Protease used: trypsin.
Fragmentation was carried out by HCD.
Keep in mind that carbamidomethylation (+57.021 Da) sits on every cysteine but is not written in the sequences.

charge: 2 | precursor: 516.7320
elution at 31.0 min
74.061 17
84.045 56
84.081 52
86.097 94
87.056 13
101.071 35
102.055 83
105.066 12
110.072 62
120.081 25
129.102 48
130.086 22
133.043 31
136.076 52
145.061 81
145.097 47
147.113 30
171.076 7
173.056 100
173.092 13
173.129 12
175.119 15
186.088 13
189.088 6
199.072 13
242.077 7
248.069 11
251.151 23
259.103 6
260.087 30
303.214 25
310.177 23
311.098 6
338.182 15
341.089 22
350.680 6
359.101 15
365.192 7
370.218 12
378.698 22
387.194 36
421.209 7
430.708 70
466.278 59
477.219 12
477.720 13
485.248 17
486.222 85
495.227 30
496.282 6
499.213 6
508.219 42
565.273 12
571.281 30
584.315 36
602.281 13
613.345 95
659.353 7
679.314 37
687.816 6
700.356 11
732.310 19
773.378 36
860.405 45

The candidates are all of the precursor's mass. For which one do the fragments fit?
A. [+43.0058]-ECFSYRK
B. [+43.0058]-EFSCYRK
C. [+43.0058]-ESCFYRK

C. Matched b and y fragment ions: 6 for A, 6 for B and 10 for C.

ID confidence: high, 99%
Peak assignments:
ion	m/z
imm. E-H2O	84.045
imm. K-NH3	84.081
imm. E	102.055
imm. F	120.081
y1-H2O	129.102
y1-NH3	130.086
imm. C(cam)	133.043
imm. Y	136.076
a1	145.061
y1	147.113
b1	173.056
b2-H2O	242.077
b2	260.087
y2	303.214
y5++	387.194
y6++	430.708
y3	466.278
prec-NH3++	508.219
y4	613.345
y5	773.378
y6	860.405